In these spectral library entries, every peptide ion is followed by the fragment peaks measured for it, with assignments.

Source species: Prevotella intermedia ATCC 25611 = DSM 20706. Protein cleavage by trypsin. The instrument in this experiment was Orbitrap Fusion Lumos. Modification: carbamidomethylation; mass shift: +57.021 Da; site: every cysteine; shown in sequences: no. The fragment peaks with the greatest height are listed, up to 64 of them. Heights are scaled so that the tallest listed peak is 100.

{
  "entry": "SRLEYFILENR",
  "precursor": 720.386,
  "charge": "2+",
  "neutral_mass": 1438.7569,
  "ms2": [[110.071,8],[112.087,6,"immonium R-NH3"],[120.081,10,"immonium F"],[129.102,9],[136.076,9,"immonium Y"],[158.092,9,"y1-NH3"],[175.119,40,"y1"],[205.145,9],[215.139,6,"internal-LE-CO"],[227.114,66,"b2-NH3"],[233.140,13],[243.134,10,"internal-LE"],[244.140,21,"b2"],[255.109,6],[261.134,6],[262.139,7],[272.135,29,"y2-NH3"],[289.162,100,"y2"],[340.198,18,"b3-NH3"],[366.141,7],[418.205,11,"y3"],[458.273,6,"a4"],[469.241,13,"b4-NH3"],[486.267,22,"b4"],[514.262,6,"y4-NH3"],[531.289,17,"y4"],[632.303,7,"b5-NH3"],[644.374,18,"y5"],[649.329,12,"b5"],[649.809,6],[650.320,7],[668.859,7],[705.381,9],[705.882,16],[711.343,9],[711.877,35,"precursor-NH3^2+"],[712.376,41,"precursor-NH3^2+ isotope"],[722.391,18],[768.403,6,"a6"],[791.442,30,"y6"],[796.399,28,"b6"],[881.489,11,"a7"],[909.481,31,"b7"],[916.478,7],[917.479,7],[954.504,41,"y7"],[994.570,8,"a8"],[1022.568,19,"b8"],[1031.506,6],[1032.506,10],[1066.535,6],[1083.546,23,"y8"],[1084.550,24,"y8 isotope"],[1123.614,19,"a9"],[1151.609,46,"b9"],[1152.611,52,"b9 isotope"],[1160.546,19],[1161.550,31],[1196.629,36,"y9"],[1197.633,37,"y9 isotope"],[1265.649,14,"b10"],[1266.650,18,"b10 isotope"],[1283.660,6],[1284.663,8]]
}
How sure: near certain